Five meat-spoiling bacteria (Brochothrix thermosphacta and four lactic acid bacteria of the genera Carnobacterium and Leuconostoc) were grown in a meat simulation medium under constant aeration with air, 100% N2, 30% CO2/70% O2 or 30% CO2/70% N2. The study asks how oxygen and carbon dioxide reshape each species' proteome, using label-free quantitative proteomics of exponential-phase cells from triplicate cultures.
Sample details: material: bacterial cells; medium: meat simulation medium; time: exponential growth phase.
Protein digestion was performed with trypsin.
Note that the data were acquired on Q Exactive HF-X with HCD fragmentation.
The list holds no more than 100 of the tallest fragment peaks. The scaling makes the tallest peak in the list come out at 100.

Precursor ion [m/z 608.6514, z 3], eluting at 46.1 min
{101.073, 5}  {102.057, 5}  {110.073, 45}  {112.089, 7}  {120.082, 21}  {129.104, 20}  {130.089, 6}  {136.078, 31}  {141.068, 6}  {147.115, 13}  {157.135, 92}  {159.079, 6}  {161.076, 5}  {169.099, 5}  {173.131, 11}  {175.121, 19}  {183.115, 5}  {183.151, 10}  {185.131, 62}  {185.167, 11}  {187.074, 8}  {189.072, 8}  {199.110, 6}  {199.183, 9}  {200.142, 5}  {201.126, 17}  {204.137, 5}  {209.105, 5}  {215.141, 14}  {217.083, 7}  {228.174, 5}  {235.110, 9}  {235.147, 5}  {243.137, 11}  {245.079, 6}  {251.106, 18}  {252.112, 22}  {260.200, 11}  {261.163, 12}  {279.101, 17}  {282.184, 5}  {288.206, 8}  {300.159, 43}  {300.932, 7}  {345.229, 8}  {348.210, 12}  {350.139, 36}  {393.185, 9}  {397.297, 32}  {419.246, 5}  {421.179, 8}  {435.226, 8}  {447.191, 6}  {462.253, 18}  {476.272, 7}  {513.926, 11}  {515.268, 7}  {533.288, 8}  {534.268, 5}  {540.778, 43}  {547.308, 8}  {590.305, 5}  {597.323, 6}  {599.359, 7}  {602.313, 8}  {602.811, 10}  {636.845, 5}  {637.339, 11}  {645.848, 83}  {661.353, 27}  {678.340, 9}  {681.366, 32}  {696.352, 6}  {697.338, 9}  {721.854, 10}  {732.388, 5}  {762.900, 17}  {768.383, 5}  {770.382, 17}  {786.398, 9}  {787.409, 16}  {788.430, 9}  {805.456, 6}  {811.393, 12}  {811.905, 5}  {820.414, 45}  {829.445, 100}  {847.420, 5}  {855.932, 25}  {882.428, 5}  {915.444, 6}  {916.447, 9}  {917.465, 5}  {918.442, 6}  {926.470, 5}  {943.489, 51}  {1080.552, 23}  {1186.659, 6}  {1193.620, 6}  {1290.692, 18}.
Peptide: LADYAPLHNPANAMGIR
Probability: 99%
Modified residues: none; Chemical formula: C80H126N24O23S; Monoisotopic mass: 1822.9148 Da; Matched intensity: 67%
Annotated peaks: 175.121 = y1, 288.206 = y2, 345.229 = y3, 476.272 = y4, 547.308 = y5, 661.353 = y6, 732.388 = y7, 829.445 = y8, 943.489 = y9, 1080.552 = y10, 540.778 = y10(2+), 597.323 = y11(2+), 1290.692 = y12, 645.848 = y12(2+), 681.366 = y13(2+), 762.900 = y14(2+), 820.414 = y15(2+), 855.932 = y16(2+), 185.131 = b2, 300.159 = b3, 534.268 = b5, 926.470 = y9-17, 637.339 = y12-17(2+), 811.905 = y15-17(2+), 847.420 = y16-17(2+), 157.135 = a2, 159.079 = AD-28 internal, 161.076 = MG-28 internal, 169.099 = AP internal, 187.074 = AD internal, 189.072 = MG internal, 235.110 = YA internal, 251.106 = DY-28 internal, 252.112 = HN internal, 279.101 = DY internal, 282.184 = APL internal, 348.210 = PLH internal, 350.139 = ADY internal, 419.246 = APLH internal, 421.179 = ADYA internal, 447.191 = DYAP internal, 462.253 = PLHN internal, 110.073 = imm(H), 112.089 = imm(R-17), 136.078 = imm(Y)